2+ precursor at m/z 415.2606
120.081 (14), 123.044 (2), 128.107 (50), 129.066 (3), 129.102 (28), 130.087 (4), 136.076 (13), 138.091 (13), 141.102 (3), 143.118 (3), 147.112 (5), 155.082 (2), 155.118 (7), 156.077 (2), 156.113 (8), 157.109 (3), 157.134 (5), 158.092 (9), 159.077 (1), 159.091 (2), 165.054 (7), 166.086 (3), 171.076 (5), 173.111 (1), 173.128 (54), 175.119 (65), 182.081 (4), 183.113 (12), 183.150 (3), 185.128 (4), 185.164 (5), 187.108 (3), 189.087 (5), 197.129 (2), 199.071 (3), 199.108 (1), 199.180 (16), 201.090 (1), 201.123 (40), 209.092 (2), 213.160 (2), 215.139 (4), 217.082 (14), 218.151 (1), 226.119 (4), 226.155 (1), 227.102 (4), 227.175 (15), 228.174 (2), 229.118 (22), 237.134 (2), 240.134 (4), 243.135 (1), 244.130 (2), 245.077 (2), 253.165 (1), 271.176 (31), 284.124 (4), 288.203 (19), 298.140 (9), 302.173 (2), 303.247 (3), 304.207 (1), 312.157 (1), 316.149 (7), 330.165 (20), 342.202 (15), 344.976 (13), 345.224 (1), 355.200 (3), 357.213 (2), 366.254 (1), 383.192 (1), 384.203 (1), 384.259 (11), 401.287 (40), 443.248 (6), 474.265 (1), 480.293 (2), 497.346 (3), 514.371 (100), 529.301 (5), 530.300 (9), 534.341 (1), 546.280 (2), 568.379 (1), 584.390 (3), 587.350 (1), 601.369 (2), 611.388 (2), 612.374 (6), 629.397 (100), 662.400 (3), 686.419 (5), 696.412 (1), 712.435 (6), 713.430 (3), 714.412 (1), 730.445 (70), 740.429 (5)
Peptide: VTDIIIR [99%]
Modifications: none; Formula: C37H68N10O11; Calculated mass: 828.5069 Da; Backbone bonds with an ion: 6 of 6; Observed mass: 828.507 Da
Assigned peaks: 157.109 (y1-H2O), 158.092 (y1-NH3), 173.128 (a2), 175.119 (y1), 183.113 (b2-H2O), 189.087 (internal-TD-CO), 199.071 (internal-TD-H2O), 199.180 (internal-II-CO), 201.123 (b2), 217.082 (internal-TD), 227.175 (internal-II), 229.118 (internal-DI), 271.176 (y2-NH3), 288.203 (y2), 298.140 (b3-H2O), 312.157 (internal-TDI-H2O), 316.149 (b3), 330.165 (internal-TDI), 342.202 (internal-DII), 357.213 (y6-NH3++), 384.259 (y3-NH3), 401.287 (y3), 443.248 (internal-TDII), 497.346 (y4-NH3), 514.371 (y4), 611.388 (y5-H2O), 612.374 (y5-NH3), 629.397 (y5), 712.435 (y6-H2O), 730.445 (y6)

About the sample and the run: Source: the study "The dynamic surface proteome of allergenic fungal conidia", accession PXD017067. Experimental condition: organism: Alternaria alternata; material: resting conidia. The proteins had been digested by trypsin. The peptides were measured on Q Exactive.